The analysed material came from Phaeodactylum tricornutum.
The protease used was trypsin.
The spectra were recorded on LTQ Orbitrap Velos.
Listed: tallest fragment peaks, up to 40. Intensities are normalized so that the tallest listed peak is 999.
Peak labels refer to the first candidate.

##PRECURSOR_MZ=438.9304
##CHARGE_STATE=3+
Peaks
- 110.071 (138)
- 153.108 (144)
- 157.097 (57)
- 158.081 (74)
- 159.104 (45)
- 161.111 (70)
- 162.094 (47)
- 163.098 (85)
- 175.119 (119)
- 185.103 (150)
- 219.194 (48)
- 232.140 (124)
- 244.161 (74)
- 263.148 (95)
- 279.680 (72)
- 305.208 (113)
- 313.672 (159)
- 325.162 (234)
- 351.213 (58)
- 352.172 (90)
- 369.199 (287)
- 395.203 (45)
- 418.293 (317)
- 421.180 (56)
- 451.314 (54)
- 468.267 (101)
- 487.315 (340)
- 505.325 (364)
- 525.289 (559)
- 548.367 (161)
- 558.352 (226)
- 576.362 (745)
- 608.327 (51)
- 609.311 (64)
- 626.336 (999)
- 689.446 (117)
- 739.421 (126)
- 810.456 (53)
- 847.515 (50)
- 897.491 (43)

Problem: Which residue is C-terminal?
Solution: R (arginine).

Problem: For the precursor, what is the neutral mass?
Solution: M = (m/z − 1.00728) × 3 = 1313.769 Da.

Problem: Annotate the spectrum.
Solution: 175.119 (y1 +R); 232.140 (y2 +G); 369.199 (y3 +H); 185.103 (y3++); 468.267 (y4 +V); 525.289 (y5 +G); 263.148 (y5++); 626.336 (y6 +T); 313.672 (y6++); 739.421 (y7 +I); 810.456 (y8 +A); 897.491 (y9 +S); 418.293 (b1 +(itraq8)-L); 505.325 (b2 +S); 576.362 (b3 +A); 689.446 (b4 +I); 847.515 (b6 +TG); 352.172 (y3-NH3); 608.327 (y6-H2O); 609.311 (y6-NH3); 487.315 (b2-H2O); 558.352 (b3-H2O); 548.367 (a3); 157.097 (int GV); 395.203 (int TGVH); 110.071 (imm H)

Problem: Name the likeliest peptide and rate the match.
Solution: (itraq8)-LSAITGVHGR (confidence 0.99)

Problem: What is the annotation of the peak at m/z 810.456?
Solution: The ion y8 gives the peak at m/z 810.456; it corresponds to the last 8 residues (AITGVHGR), charge 1+.

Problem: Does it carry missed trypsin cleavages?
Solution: None were missed.

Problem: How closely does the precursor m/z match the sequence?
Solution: That is an error of -2.2 ppm, since the calculated m/z is 438.9314.

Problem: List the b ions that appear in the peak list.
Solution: b1, b2, b3, b4 and b6.